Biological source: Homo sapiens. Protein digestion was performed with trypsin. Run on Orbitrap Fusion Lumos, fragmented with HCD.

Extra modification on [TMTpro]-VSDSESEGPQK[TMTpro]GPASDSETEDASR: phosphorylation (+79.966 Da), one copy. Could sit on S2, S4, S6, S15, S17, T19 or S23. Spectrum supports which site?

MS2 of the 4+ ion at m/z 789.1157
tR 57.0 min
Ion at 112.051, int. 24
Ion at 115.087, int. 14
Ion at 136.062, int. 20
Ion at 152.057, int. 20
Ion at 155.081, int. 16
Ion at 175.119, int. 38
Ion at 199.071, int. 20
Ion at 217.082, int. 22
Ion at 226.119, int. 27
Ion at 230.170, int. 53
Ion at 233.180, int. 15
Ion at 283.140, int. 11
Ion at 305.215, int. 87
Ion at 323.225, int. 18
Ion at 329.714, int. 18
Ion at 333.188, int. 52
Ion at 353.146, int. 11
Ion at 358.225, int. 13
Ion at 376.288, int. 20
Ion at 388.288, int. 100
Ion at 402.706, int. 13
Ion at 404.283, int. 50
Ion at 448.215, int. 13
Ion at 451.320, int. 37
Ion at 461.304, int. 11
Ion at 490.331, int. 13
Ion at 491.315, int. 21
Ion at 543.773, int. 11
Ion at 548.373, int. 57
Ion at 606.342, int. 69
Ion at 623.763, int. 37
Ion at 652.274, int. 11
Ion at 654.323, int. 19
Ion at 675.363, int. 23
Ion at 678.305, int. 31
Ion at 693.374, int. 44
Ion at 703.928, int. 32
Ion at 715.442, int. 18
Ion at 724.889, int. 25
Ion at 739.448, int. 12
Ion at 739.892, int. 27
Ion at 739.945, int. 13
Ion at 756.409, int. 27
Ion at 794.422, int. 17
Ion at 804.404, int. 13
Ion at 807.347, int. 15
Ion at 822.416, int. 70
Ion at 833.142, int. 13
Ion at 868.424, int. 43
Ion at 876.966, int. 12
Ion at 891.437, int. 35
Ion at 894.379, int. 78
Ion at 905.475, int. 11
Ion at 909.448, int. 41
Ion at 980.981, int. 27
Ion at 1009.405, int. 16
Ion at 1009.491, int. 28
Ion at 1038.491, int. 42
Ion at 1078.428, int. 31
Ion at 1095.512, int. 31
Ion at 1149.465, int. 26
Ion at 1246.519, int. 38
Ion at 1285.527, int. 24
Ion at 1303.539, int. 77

The site that agrees with y8 at 894.379 and y9 at 1009.405 is S15 and not S17. The signal assigned to y6 at 678.305, y8 at 894.379 and y9 at 1009.405 is compatible with S15 and not with T19. The ion evidence from y3 at 333.188, y6 at 678.305 and y8 at 894.379 matches a modified S15 and not a modification on S23. Result: site S15, [TMTpro]-VSDSESEGPQK[TMTpro]GPAS[Phospho]DSETEDASR.

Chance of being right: 99%
Explained peaks: [(175.119, "y1"), (333.188, "y3"), (448.215, "y4"), (678.305, "y6"), (807.347, "y7"), (894.379, "y8"), (1009.405, "y9"), (404.283, "b1"), (491.315, "b2"), (606.342, "b3"), (693.374, "b4"), (822.416, "b5"), (909.448, "b6"), (1038.491, "b7"), (1095.512, "b8"), (876.966, "b11++"), (905.475, "b12++"), (1078.428, "y10-H3PO4"), (1149.465, "y11-H3PO4"), (1246.519, "y12-H3PO4"), (623.763, "y12-H3PO4++"), (1303.539, "y13-H3PO4"), (652.274, "y13-H3PO4++"), (868.424, "y14-H3PO4++"), (980.981, "y16-H3PO4++"), (1009.491, "y17-H3PO4++"), (675.363, "b4-H2O"), (804.404, "b5-H2O"), (891.437, "b6-H2O"), (376.288, "a1"), (794.422, "a5"), (155.081, "internal GP"), (199.071, "internal SE-H2O"), (217.082, "internal SE"), (226.119, "internal PQ"), (283.140, "internal GPQ"), (490.331, "internal K[TMTpro]G"), (715.442, "internal GPQK[TMTpro]"), (305.215, "tag ion")]